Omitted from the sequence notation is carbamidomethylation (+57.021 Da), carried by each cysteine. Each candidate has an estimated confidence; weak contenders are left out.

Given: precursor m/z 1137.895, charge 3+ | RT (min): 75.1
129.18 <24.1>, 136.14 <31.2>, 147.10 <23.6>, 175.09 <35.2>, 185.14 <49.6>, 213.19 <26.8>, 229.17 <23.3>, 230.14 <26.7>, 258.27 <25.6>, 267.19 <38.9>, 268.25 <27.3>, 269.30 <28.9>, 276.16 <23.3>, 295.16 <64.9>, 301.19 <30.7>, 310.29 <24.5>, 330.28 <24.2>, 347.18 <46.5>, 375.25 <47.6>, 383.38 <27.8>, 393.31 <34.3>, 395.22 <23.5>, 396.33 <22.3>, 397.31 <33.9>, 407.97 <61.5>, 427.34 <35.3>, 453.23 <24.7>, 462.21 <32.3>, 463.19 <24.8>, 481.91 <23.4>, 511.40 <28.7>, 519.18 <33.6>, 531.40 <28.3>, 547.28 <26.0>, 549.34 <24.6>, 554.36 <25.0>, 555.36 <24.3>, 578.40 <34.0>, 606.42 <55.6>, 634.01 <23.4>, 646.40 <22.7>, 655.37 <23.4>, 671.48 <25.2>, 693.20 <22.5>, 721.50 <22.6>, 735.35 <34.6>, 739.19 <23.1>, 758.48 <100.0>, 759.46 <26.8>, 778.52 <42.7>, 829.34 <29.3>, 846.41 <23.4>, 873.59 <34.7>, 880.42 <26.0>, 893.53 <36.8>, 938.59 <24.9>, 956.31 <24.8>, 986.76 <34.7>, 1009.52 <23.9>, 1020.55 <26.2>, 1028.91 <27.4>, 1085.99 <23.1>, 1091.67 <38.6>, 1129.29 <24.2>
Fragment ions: y1 +K = 147.10; y2 +E = 276.16; y3 +A = 347.18; y5 +AI = 531.40; y7 +GM[Oxidation] = 735.35; y10 +N[Deamidated]AV = 1020.55; y11 +A = 1091.67; y17(2+) = 829.34; b4 = 393.31; b6(2+) +PE = 310.29; b9 +VGY = 938.59; b13(2+) = 634.01; y1-H2O = 129.18; y2-H2O = 258.27; y3-NH3 = 330.28; b4-H2O = 375.25; immonium Y = 136.14
First choice: TPGHPEVGYTAGVETTTGPLGQGIAN[Deamidated]AVGM[Oxidation]AIAEK
Probability: 85%
Lower-ranked matches: -
Modified residues: deamidation on N26 and oxidation on M30; Matched intensity: 25%; Bond coverage: 12 of 34; Neutral mass: 3410.663 Da

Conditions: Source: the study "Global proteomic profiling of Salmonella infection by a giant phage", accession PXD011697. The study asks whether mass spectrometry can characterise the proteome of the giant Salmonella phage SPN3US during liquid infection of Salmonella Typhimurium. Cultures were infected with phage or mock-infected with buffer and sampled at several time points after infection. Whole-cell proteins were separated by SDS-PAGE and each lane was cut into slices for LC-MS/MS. Recorded for this sample: organism: Salmonella enterica serovar Typhimurium; material: cells; medium: M9CA medium with glucose. Enzymatic digestion was performed using trypsin. The peptides were measured on Orbitrap Fusion Lumos. Fragments were measured at unit resolution, so match them within 0.5 m/z.